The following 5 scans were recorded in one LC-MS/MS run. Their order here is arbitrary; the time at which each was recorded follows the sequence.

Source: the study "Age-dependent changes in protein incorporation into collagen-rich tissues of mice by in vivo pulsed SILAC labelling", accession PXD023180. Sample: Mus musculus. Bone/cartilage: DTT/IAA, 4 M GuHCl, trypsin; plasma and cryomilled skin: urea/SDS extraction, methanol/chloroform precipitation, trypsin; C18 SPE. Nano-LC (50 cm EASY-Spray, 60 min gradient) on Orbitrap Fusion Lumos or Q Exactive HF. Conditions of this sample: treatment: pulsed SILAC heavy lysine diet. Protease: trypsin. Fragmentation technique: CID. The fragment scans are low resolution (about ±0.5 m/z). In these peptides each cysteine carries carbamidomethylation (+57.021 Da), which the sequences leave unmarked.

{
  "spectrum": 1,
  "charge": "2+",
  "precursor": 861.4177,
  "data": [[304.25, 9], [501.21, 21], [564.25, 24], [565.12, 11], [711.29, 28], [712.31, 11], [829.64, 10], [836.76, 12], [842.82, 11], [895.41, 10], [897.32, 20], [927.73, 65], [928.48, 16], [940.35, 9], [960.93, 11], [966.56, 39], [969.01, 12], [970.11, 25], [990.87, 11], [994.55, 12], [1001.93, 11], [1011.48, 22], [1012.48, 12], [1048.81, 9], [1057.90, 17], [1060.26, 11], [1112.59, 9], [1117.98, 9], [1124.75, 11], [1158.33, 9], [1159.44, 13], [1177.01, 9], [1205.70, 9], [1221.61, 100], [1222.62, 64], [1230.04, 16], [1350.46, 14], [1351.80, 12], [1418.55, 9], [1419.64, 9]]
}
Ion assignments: y2+ 304.25, y4+ 564.25, y6+ 897.32, y8+ 1124.75, y9+ 1221.61, y10+ 1350.46, b5+ 501.21, b10+ 1158.33, b12+ 1418.55, y5+ or b7+ 711.29, y7-NH3+ or b9-NH3+ 994.55, y7+ or b9+ 1011.48, y4+ M+1 565.12, y9+ M+1 1222.62, b12+ M+1 1419.64
Candidate peptides: {"GADQEPLNWFFIER": 0.99}
tR = 67.8 min

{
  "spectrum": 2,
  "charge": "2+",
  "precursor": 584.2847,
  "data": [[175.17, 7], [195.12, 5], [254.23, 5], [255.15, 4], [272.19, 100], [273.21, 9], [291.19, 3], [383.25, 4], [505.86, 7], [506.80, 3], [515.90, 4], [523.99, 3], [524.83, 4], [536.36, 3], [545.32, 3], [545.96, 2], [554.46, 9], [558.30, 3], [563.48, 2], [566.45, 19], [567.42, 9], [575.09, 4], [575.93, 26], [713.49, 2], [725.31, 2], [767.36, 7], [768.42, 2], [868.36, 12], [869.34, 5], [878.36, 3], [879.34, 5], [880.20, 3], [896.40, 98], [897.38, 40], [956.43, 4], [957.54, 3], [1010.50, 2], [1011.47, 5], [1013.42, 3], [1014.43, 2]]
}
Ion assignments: y1+ 175.17, y2+ 272.19, y9++ 515.90, b2+ 195.12, b7+ 767.36, b8+ 896.40, y2-H2O+ 254.23, y3-H2O+ 383.25, y8-NH3+ 956.43, y9-NH3+ 1013.42, b3-H2O+ 291.19, b8-H2O+ 878.36, b8-NH3+ 879.34, a8+ 868.36, b7+ M+1 768.42, b8-NH3+ M+1 880.20, b8+ M+1 897.38, y8-NH3+ M+1 957.54
Candidate peptides: {"HGNSSQREPR": 0.99}
tR = 17.2 min

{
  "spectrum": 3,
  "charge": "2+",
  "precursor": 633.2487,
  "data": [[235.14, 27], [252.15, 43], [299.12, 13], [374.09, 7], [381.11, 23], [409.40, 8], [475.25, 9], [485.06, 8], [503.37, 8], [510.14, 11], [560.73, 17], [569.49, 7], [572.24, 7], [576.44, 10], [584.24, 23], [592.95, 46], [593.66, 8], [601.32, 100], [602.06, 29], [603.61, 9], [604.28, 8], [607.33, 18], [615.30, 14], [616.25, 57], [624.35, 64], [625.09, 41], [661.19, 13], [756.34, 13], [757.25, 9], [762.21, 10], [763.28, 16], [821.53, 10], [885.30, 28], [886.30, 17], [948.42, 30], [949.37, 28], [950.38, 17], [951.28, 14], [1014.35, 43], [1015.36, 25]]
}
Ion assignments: y6+ 756.34, y7+ 885.30, y8+ 1014.35, y9++ 576.44, b2+ 252.15, b3+ 381.11, b4+ 510.14, b2-NH3+ 235.14, p-H2O++ 624.35, p-NH3++ 625.09, y7+ M+1 886.30, y8+ M+1 1015.36
Candidate peptides: {"NHEEEM(ox)ASM(ox)R": 0.99}
tR = 18.0 min

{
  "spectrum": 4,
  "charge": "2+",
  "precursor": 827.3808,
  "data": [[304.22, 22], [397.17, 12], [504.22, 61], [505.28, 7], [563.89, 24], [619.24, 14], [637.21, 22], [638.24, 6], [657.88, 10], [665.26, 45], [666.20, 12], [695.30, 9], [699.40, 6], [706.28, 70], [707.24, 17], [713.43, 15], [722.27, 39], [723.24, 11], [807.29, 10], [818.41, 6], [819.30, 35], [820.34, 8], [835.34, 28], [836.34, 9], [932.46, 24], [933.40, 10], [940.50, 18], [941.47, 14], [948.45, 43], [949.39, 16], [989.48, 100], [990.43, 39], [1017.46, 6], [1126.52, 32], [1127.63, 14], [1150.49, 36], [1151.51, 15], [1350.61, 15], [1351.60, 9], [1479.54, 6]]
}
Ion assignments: y2+ 304.22, y4+ 504.22, y5+ 619.24, y6+ 706.28, y7+ 819.30, y8+ 932.46, y9+ 989.48, y10+ 1126.52, y10++ 563.89, y12++ 657.88, b4+ 397.17, b6+ 665.26, b7+ 722.27, b8+ 835.34, b9+ 948.45, b11+ 1150.49, b13+ 1350.61, b14+ 1479.54, y13-H2O++ 713.43, b10-H2O+ 1017.46, a6+ 637.21, y4+ M+1 505.28, b6+ M+1 666.20, y6+ M+1 707.24, b7+ M+1 723.24, y7+ M+1 820.34, b8+ M+1 836.34, y8+ M+1 933.40, b9+ M+1 949.39, y9+ M+1 990.43, y10+ M+1 1127.63, b11+ M+1 1151.51, b13+ M+1 1351.60
Candidate peptides: {"(pyro)-QVEGMHGLISDAEER": 0.99}
tR = 50.3 min

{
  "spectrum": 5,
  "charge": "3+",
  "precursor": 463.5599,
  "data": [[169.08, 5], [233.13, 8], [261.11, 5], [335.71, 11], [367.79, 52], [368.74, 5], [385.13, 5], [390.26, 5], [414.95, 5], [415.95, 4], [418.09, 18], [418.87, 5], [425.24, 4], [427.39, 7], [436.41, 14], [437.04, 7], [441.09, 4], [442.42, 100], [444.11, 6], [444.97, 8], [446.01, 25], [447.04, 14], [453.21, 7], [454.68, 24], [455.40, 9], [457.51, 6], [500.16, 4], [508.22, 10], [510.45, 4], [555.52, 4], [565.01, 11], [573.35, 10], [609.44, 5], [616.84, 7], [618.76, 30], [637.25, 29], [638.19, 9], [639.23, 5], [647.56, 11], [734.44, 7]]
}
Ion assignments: y4+ 508.22, y5+ 637.25, y6++ 367.79, y7++ 436.41, y9++ 565.01, b2+ 261.11, b3+ 390.26, b7++ 441.09, a2+ 233.13, y5+ M+1 638.19
Candidate peptides: {"M(ox)LEKHPEM(ox)VSR": 0.99}
tR = 20.9 min